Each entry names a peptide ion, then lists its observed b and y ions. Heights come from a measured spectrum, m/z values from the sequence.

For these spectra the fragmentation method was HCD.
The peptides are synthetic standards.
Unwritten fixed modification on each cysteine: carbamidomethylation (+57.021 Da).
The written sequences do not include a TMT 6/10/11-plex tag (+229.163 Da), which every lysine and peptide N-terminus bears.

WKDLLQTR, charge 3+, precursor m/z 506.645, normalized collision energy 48
  888.534 [2%] [b3]
  745.420 [5%] [y6]
  630.393 [28%] [y5]
  621.884 [1%] [b6^2]
  557.855 [4%] [b5^2]
  551.843 [2%] [y7^2]
  517.309 [7%] [y4]
  501.313 [16%] [b4^2]
  444.771 [100%] [b3^2]
  416.250 [8%] [b1]
  404.225 [5%] [y3]
  387.257 [6%] [b2^2]
  276.167 [6%] [y2]
  175.119 [30%] [y1]

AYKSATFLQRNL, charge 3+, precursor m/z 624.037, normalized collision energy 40
  1049.574 [15%] [y9]
  962.542 [9%] [y8]
  891.505 [13%] [y7]
  790.457 [15%] [y6]
  785.451 [19%] [y11^2]
  734.932 [21%] [b9^2]
  703.919 [6%] [y10^2]
  670.903 [44%] [b8^2]
  643.389 [11%] [y5]
  614.361 [100%] [b7^2]
  540.826 [94%] [b6^2]
  530.305 [13%] [y4]
  490.302 [35%] [b5^2]
  464.271 [22%] [b2]
  454.784 [27%] [b4^2]
  411.268 [15%] [b3^2]
  402.246 [10%] [y3]
  301.207 [48%] [b1]
  246.145 [5%] [y2]
  132.102 [3%] [y1]

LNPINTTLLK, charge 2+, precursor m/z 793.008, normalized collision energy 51
  882.525 [2%] [b6]
  804.539 [1%] [y5]
  781.477 [7%] [b5]
  703.492 [4%] [y4]
  667.434 [6%] [b4]
  602.444 [7%] [y3]
  554.350 [19%] [b3]
  489.360 [19%] [y2]
  457.297 [100%] [b2]
  376.276 [37%] [y1]
  343.254 [79%] [b1]

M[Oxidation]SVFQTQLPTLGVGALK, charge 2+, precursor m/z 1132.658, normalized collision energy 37
  1888.110 [2%] [y16]
  1702.010 [3%] [y14]
  1426.883 [7%] [y12]
  1325.835 [7%] [y11]
  1197.777 [18%] [y10]
  1180.623 [8%] [b8]
  1084.693 [100%] [y9]
  1067.539 [14%] [b7]
  939.481 [7%] [b6]
  886.592 [22%] [y7]
  838.433 [14%] [b5]
  773.508 [62%] [y6]
  716.487 [21%] [y5]
  710.374 [11%] [b4]
  617.418 [75%] [y4]
  563.306 [19%] [b3]
  560.397 [20%] [y3]
  489.360 [44%] [y2]
  464.238 [20%] [b2]
  377.206 [12%] [b1]
  376.276 [92%] [y1]

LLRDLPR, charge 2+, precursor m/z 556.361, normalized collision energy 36
  840.550 [7%] [b5]
  769.468 [4%] [y6]
  727.466 [78%] [b4]
  656.384 [1%] [y5]
  612.439 [10%] [b3]
  500.283 [9%] [y4]
  469.305 [8%] [b6^2]
  456.338 [7%] [b2]
  420.779 [6%] [b5^2]
  385.256 [100%] [y3]
  364.237 [19%] [b4^2]
  343.254 [11%] [b1]
  272.172 [16%] [y2]
  175.119 [35%] [y1]

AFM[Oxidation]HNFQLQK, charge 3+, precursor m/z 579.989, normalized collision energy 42
  1006.588 [4%] [y6]
  892.545 [8%] [y5]
  846.413 [1%] [b5]
  745.477 [18%] [y4]
  732.370 [6%] [b4]
  617.418 [60%] [y3]
  595.311 [52%] [b3]
  572.327 [2%] [y7^2]
  561.274 [2%] [b7^2]
  504.334 [80%] [y2]
  497.244 [14%] [b6^2]
  448.276 [100%] [b2]
  423.710 [51%] [b5^2]
  376.276 [81%] [y1]
  366.689 [27%] [b4^2]
  301.207 [39%] [b1]

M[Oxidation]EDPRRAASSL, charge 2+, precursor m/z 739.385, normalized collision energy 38
  972.522 [3%] [y9]
  857.495 [100%] [y8]
  673.838 [3%] [b10^2]
  630.322 [3%] [b9^2]
  621.275 [45%] [b3]
  604.341 [8%] [y6]
  551.286 [3%] [y10^2]
  506.248 [3%] [b2]
  486.765 [2%] [y9^2]
  429.251 [56%] [y8^2]
  377.206 [2%] [b1]

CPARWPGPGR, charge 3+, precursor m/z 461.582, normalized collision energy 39
  714.392 [1%] [b4]
  669.347 [24%] [y6]
  604.813 [15%] [b9^2]
  576.303 [5%] [b8^2]
  558.291 [16%] [b3]
  527.776 [44%] [b7^2]
  499.266 [3%] [b6^2]
  497.272 [35%] [y9^2]
  487.254 [2%] [b2]
  483.267 [100%] [y5]
  450.739 [12%] [b5^2]
  448.746 [1%] [y8^2]
  413.228 [2%] [y7^2]
  390.201 [68%] [b1]
  386.215 [29%] [y4]
  357.700 [71%] [b4^2]
  335.177 [1%] [y6^2]
  329.193 [15%] [y3]
  242.137 [19%] [y5^2]
  232.140 [2%] [y2]
  175.119 [36%] [y1]
  165.100 [1%] [y3^2]

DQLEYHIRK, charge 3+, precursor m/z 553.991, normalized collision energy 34
  1187.710 [3%] [y7]
  1128.589 [6%] [b7]
  1074.626 [7%] [y6]
  1015.505 [12%] [b6]
  945.583 [4%] [y5]
  878.446 [61%] [b5]
  782.520 [3%] [y4]
  715.382 [100%] [b4]
  658.388 [49%] [y8^2]
  645.461 [3%] [y3]
  642.849 [15%] [b8^2]
  594.359 [10%] [y7^2]
  586.340 [28%] [b3]
  564.798 [4%] [b7^2]
  537.817 [7%] [y6^2]
  532.377 [5%] [y2]
  508.256 [17%] [b6^2]
  391.764 [9%] [y4^2]
  376.276 [65%] [y1]
  345.197 [49%] [b1]
  323.234 [9%] [y3^2]
  266.692 [4%] [y2^2]

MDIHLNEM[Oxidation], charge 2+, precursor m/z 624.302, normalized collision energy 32
  1082.550 [3%] [b7]
  953.508 [9%] [b6]
  839.465 [29%] [b5]
  772.366 [4%] [y6]
  726.381 [90%] [b4]
  659.282 [4%] [y5]
  589.322 [100%] [b3]
  541.779 [52%] [b7^2]
  522.223 [6%] [y4]
  477.257 [79%] [b6^2]
  476.238 [85%] [b2]
  420.236 [29%] [b5^2]
  409.139 [11%] [y3]
  363.694 [97%] [b4^2]
  361.211 [4%] [b1]
  295.096 [8%] [y2]
  166.053 [14%] [y1]

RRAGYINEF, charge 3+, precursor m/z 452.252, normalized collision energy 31
  595.336 [40%] [b8^2]
  530.814 [100%] [b7^2]
  473.793 [20%] [b6^2]
  417.251 [17%] [b5^2]
  335.719 [2%] [b4^2]
  271.690 [2%] [b2^2]
  166.086 [36%] [y1]

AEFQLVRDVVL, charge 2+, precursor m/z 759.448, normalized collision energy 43
  1217.689 [8%] [y10]
  1188.657 [2%] [b8]
  1088.646 [16%] [y9]
  941.578 [6%] [y8]
  917.529 [16%] [b6]
  818.461 [54%] [b5]
  813.519 [7%] [y7]
  705.377 [100%] [b4]
  700.435 [9%] [y6]
  693.901 [5%] [b10^2]
  644.367 [12%] [b9^2]
  601.367 [9%] [y5]
  594.832 [68%] [b8^2]
  577.318 [45%] [b3]
  537.319 [13%] [b7^2]
  430.250 [65%] [b2]
  301.207 [46%] [b1]
  231.170 [15%] [y2]
  132.102 [3%] [y1]

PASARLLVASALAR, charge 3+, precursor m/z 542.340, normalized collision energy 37
  913.583 [10%] [y9]
  800.499 [8%] [y8]
  725.951 [17%] [b13^2]
  690.432 [33%] [b12^2]
  687.415 [19%] [y7]
  649.899 [6%] [y13^2]
  633.890 [38%] [b11^2]
  614.380 [4%] [y12^2]
  598.372 [19%] [b10^2]
  588.346 [27%] [y6]
  570.864 [2%] [y11^2]
  556.329 [6%] [b4]
  554.856 [4%] [b9^2]
  519.337 [4%] [b8^2]
  517.309 [12%] [y5]
  485.292 [6%] [b3]
  469.803 [6%] [b7^2]
  457.295 [12%] [y9^2]
  430.277 [6%] [y4]
  413.261 [4%] [b6^2]
  398.260 [4%] [b2]
  359.240 [4%] [y3]
  356.719 [23%] [b5^2]
  344.211 [2%] [y7^2]
  246.156 [4%] [y2]
  175.119 [100%] [y1]

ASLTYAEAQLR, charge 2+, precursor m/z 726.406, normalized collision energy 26
  1277.694 [34%] [b10]
  1164.610 [40%] [b9]
  1151.605 [69%] [y10]
  1064.573 [23%] [y9]
  1036.551 [34%] [b8]
  965.514 [100%] [b7]
  951.489 [36%] [y8]
  850.442 [27%] [y7]
  836.472 [38%] [b6]
  765.434 [30%] [b5]
  687.378 [19%] [y6]
  616.341 [7%] [y5]
  602.371 [32%] [b4]
  501.323 [37%] [b3]
  487.299 [98%] [y4]
  388.239 [27%] [b2]
  301.207 [53%] [b1]
  288.203 [5%] [y2]
  175.119 [54%] [y1]